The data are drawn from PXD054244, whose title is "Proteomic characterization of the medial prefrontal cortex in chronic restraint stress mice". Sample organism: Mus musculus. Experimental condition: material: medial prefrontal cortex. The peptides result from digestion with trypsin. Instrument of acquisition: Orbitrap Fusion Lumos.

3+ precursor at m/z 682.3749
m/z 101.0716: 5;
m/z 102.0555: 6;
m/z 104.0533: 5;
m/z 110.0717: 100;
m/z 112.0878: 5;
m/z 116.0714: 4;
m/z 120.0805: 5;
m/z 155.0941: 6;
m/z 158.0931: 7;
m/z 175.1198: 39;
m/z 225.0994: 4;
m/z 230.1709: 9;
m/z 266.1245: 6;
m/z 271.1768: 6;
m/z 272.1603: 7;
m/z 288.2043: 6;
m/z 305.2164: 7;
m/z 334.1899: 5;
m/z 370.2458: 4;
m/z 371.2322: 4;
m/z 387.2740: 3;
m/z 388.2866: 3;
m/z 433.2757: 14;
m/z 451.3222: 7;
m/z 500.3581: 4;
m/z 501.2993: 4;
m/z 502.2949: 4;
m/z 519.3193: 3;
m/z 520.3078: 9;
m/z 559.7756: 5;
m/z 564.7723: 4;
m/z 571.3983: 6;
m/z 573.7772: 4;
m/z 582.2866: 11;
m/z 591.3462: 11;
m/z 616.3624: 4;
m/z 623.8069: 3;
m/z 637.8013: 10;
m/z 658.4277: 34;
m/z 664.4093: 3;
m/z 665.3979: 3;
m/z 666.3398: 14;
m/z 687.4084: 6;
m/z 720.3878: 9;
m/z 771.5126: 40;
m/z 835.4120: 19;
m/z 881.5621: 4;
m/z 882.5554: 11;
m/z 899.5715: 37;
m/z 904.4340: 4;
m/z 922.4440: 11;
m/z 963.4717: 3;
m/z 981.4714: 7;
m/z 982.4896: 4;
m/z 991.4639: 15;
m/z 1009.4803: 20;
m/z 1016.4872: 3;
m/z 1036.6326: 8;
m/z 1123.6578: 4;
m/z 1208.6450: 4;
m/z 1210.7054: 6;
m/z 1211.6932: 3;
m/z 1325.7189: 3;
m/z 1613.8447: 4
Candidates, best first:
1. (tmtpro)-QSAEDSSHQISALVLR [firm, 99%]
Modified residues: a TMTpro tag on the N-terminus
Chemical formula: C80[13C]7H146N24[15N]2O30
Theoretical neutral mass: 2044.0874 Da
Precursor mass error: +7.6 ppm
Explained intensity: 78%
Source protein: Rab GTPase-binding effector protein 1 (Rabep1, O35551)
Residues: 587-602
Taxon: Mus musculus
Order taken from the database: none
Explained peaks: imm H 110.0717, y7 771.5126, y1 175.1198, y8 899.5715, y6 658.4277, b7 1009.4803, b5 835.4120, b7-H2O 991.4639, b1 433.2757, b3 591.3462, b6 922.4440, b9(2+) 637.8013, b4 720.3878, b2 520.3078, y9 1036.6326, y1-NH3 158.0931, whole tag 305.2164, int ISA 272.1603, int HQ 266.1245, y5 571.3983, imm E 102.0555, y2-NH3 271.1768, y11 1210.7054, y2 288.2043, imm Q 101.0716, imm R-NH3 112.0878, b8-H2O(2+) 564.7723, b2-H2O 502.2949, b8(2+) 573.7772, b6-H2O 904.4340, y8-H2O 881.5621, int SALV 371.2322, y10 1123.6578, int SH 225.0994, y4 500.3581, y3-NH3 370.2458, y3 387.2740, y12 1325.7189